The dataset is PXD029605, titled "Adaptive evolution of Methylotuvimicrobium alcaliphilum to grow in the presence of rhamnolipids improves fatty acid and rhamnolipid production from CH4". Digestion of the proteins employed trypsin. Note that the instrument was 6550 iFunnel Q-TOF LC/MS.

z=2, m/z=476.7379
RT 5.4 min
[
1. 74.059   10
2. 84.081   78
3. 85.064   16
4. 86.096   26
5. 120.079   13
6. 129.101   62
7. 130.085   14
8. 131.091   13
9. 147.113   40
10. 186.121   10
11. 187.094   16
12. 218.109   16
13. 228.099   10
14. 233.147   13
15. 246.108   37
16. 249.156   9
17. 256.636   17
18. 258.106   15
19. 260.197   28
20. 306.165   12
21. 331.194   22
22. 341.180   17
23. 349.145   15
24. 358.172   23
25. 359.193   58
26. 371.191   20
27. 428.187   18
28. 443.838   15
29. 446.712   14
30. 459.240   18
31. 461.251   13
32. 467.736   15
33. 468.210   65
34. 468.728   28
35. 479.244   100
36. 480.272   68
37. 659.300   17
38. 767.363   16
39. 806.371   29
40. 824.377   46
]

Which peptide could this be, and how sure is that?
* KGGDTEAFK (prob. 99%)

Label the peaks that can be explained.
{"84.081": "Imm-K-NH3", "129.101": "y1-H2O", "824.377": "y8", "147.113": "y1", "806.371": "b8", "358.172": "b4", "659.300": "b7", "767.363": "y7", "467.736": "p-H2O++", "130.085": "y1-NH3", "120.079": "Imm-F", "74.059": "Imm-T", "186.121": "b2"}